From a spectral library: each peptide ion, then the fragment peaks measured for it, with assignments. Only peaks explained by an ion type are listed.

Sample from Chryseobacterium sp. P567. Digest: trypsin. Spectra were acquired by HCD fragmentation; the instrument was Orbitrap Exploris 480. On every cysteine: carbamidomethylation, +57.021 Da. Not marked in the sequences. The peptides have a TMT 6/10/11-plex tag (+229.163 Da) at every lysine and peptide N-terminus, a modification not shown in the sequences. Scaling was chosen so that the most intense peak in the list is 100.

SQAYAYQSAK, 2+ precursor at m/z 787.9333
230.170; I=100 cleaved tag
289.208; I=8 a1
317.203; I=21 b1
376.276; I=47 y1
417.268; I=9 a2
445.261; I=20 b2
447.314; I=26 y2
488.302; I=7 a3
516.297; I=29 b3
534.346; I=27 y3
651.366; I=7 a4
662.405; I=19 y4
679.361; I=25 b4
750.398; I=21 b5
779.426; I=20 p-NH3²⁺
825.464; I=12 y5
896.507; I=17 y6
913.461; I=17 b6
1128.562; I=7 b8
ID confidence: 99%

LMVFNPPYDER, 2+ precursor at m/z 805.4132
112.087; I=3 imm. R-NH3
120.081; I=15 imm. F
136.076; I=21 imm. Y
175.119; I=36 y1
230.170; I=77 cleaved tag
286.150; I=5 y2-H2O
287.134; I=4 y2-NH3
304.162; I=100 y2
315.259; I=17 a1
343.254; I=34 b1
446.298; I=5 a2
473.203; I=12 internal PPYD
474.295; I=41 b2
545.366; I=5 a3
573.364; I=36 b3
679.303; I=5 y5
692.435; I=5 a4
720.432; I=21 b4
759.332; I=13 y6-NH3
776.356; I=17 y6
834.474; I=28 b5
835.475; I=28 b5 13C
890.397; I=5 y7
1037.464; I=11 y8
1136.537; I=5 y9
1267.580; I=9 y10
ID confidence: 99%

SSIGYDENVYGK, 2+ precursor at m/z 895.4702
136.076; I=10 imm. Y
230.170; I=100 cleaved tag
289.207; I=10 a1
317.202; I=37 b1
376.239; I=10 a2
376.275; I=36 y1
386.225; I=8 b2-H2O
404.235; I=45 b2
433.297; I=65 y2
489.325; I=27 a3
517.319; I=34 b3
574.339; I=29 b4
596.360; I=67 y3
695.427; I=18 y4
709.407; I=7 a5
737.403; I=17 b5
809.468; I=24 y5
834.414; I=5 b6-H2O
852.429; I=61 b6
886.465; I=27 p-H2O²⁺
920.497; I=6 y6-H2O
938.513; I=42 y6
981.476; I=20 b7
1053.537; I=26 y7
1067.515; I=8 a8
1095.517; I=48 b8
1166.590; I=11 a9
1194.579; I=32 b9
1216.602; I=16 y8
1273.621; I=48 y9
1386.708; I=9 y10
1414.665; I=11 b11
1473.744; I=18 y11
ID confidence: 99%

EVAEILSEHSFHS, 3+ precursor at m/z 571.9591
110.071; I=46 imm. H
201.123; I=1 internal LS
225.098; I=8 y2-H2O
230.170; I=2 cleaved tag
243.108; I=11 y2
267.108; I=2 internal EH
285.134; I=3 internal FH
298.632; I=2 y5-H2O²⁺
307.638; I=5 y5²⁺
336.128; I=3 internal SEH-H2O
354.141; I=4 internal SEH
359.213; I=7 b1
363.154; I=3 y6-H2O²⁺
372.166; I=8 y3-H2O
390.177; I=5 y3
406.669; I=1 y7-H2O²⁺
415.674; I=4 y7²⁺
430.286; I=2 a2
441.172; I=5 internal SEHS
458.281; I=14 b2
459.198; I=3 y4-H2O
472.217; I=2 y8²⁺
477.208; I=8 y4
509.225; I=2 internal HSFH
529.318; I=27 b3
596.257; I=3 y5-H2O
614.267; I=8 y5
619.335; I=4 b9²⁺
630.365; I=10 a4
653.845; I=9 b10-H2O²⁺
658.360; I=100 b4
662.850; I=5 b10²⁺
725.300; I=6 y6-H2O
727.380; I=3 b11-H2O²⁺
743.311; I=4 y6
743.448; I=5 a5
771.443; I=36 b5
812.332; I=4 y7-H2O
830.341; I=16 y7
884.527; I=5 b6
925.415; I=3 y8-H2O
943.425; I=7 y8
953.547; I=3 b7-H2O
971.559; I=3 b7
1082.594; I=3 b8-H2O
1100.601; I=4 b8
ID confidence: 99%

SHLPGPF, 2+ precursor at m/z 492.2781
110.071; I=4 imm. H
120.081; I=11 imm. F
155.081; I=21 internal PG
166.086; I=2 y1
230.170; I=19 cleaved tag
252.134; I=3 internal PGP
263.139; I=79 y2
289.207; I=2 a1
317.202; I=17 b1
320.160; I=27 y3
332.702; I=2 b4²⁺
352.208; I=3 b5-H2O²⁺
361.213; I=13 b5²⁺
417.213; I=21 y4
426.266; I=19 a2
436.250; I=9 b2-H2O
454.261; I=100 b2
530.297; I=2 y5
539.350; I=25 a3
549.334; I=2 b3-H2O
567.344; I=64 b3
664.397; I=3 b4
693.424; I=3 a5
721.418; I=18 b5
ID confidence: 99%